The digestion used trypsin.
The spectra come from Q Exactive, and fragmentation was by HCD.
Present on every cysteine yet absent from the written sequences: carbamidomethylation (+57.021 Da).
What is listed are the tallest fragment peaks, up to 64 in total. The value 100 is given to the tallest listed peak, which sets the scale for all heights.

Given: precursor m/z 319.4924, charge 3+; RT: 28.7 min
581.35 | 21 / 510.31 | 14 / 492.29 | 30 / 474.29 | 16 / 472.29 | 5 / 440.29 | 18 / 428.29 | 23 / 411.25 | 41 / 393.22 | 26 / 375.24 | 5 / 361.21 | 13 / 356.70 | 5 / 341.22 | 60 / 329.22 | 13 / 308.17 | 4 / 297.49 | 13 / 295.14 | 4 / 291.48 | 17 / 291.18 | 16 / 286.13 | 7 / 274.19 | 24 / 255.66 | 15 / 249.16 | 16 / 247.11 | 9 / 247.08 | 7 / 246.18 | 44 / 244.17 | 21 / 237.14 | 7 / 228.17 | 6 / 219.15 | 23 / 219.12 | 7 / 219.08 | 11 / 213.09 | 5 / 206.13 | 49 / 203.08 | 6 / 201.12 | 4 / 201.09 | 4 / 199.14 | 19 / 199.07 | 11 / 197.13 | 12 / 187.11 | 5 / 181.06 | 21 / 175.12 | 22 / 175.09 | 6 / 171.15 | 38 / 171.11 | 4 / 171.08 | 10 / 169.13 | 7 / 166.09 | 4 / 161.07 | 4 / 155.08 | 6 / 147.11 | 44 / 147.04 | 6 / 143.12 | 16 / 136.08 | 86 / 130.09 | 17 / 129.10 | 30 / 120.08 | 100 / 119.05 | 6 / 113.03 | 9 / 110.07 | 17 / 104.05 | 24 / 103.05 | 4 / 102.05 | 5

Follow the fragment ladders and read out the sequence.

The precursor's neutral mass is 955.455 Da, given m/z 319.4924 and charge 3+.

y series, C-terminal end first, starting from the mass of water plus a proton (19.018):
y1 175.12: +156.10 = R
y2 274.19: +99.07 = V
y3 411.25: +137.06 = H
y4 510.31: +99.06 = V
y5 581.35: +71.04 = A
Remaining mass between the last y ion and MH+: 375.11 = an unresolved gap

These steps get as far as {375.11}AVHVR, leaving the gaps open.

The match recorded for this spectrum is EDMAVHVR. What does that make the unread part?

The gap of 375.11 is EDM, calculated 375.110.
Total: 955.455 Da calculated, 955.455 Da from the precursor.

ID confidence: near certain
Peak assignments: 175.12 y1 +R | 274.19 y2 +V | 411.25 y3 +H | 206.13 y3(2+) | 510.31 y4 +V | 255.66 y4(2+) | 581.35 y5 +A | 291.18 y5(2+) | 356.70 y6(2+) +M | 102.05 a1 | 308.17 AVH internal | 104.05 imm. M | 110.07 imm. H